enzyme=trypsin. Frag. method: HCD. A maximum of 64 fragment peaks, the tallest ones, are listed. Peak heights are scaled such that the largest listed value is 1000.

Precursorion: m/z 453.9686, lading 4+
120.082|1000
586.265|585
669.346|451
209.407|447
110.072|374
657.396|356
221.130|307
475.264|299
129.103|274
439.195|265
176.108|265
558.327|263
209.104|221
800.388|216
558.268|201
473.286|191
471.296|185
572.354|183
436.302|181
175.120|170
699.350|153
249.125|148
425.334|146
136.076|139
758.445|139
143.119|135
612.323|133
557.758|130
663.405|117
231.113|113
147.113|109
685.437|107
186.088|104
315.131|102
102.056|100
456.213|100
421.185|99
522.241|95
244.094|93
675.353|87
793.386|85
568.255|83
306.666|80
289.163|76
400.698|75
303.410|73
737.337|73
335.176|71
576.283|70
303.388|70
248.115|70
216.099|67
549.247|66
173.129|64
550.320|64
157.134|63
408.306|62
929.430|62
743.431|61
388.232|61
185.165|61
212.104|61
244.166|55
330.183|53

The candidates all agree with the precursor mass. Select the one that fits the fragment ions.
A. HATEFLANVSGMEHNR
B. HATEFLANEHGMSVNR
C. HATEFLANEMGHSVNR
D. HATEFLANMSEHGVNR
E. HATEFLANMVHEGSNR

Result: C, HATEFLANEMGHSVNR.

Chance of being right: 0.99
Fragment ions:
m/z 102.056: E immonium
m/z 110.072: H immonium
m/z 120.082: F immonium
m/z 175.120: y1
m/z 186.088: internal AN
m/z 209.104: b2
m/z 216.099: internal NE-CO
m/z 244.094: internal NE
m/z 289.163: y2
m/z 306.666: y5 2+
m/z 315.131: internal ANE
m/z 335.176: y6 2+
m/z 388.232: y3
m/z 400.698: y7 2+
m/z 421.185: b4-H2O
m/z 439.195: b4
m/z 456.213: y8-H2O 2+
m/z 475.264: y4
m/z 522.241: y9 2+
m/z 549.247: y10-NH3 2+
m/z 557.758: y10 2+
m/z 558.268: a5
m/z 568.255: b5-H2O
m/z 586.265: b5
m/z 612.323: y5
m/z 669.346: y6
m/z 699.350: b6
m/z 800.388: y7
m/z 929.430: y8
Apparently also in the isolation window: FTVSPNLK, charge 2, m/z 453.26; its peaks: y1 147.113, b2 249.125, y4 471.296, y5 558.327, y6 657.396, y7 758.445